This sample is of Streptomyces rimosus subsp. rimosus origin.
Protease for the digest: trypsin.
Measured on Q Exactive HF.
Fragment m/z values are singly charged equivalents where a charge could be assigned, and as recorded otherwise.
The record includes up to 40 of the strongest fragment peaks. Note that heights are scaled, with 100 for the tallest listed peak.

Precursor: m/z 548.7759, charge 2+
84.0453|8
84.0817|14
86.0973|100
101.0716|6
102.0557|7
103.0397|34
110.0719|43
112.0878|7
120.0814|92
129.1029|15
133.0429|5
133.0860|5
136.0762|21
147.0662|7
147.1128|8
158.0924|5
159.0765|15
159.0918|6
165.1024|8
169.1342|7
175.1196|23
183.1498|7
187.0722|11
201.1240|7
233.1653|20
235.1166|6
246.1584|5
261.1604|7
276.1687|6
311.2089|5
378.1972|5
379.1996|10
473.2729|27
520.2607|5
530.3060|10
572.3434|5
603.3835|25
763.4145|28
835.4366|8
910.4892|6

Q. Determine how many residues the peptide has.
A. A total of 9 residues.

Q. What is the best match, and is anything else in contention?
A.
* DAFC[+57.0215]TLLTR (99%)

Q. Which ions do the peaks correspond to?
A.
86.0973	imm. L/I
120.0814	imm. F
763.4145	y6
603.3835	y5
175.1196	y1
159.0765	a2
187.0722	b2
112.0878	imm. R-NH3
910.4892	y7
276.1687	y2
133.0429	imm. C(cam)
158.0924	y1-NH3

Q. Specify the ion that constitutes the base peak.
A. The peak at m/z 86.0973 belongs to imm. L/I, i.e. the immonium ion of leucine or isoleucine.

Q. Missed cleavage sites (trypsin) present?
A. Zero.

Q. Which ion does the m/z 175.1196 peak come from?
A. The m/z 175.1196 peak is y1, meaning the last residue (R), charge 1+.

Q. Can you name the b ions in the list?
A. b2.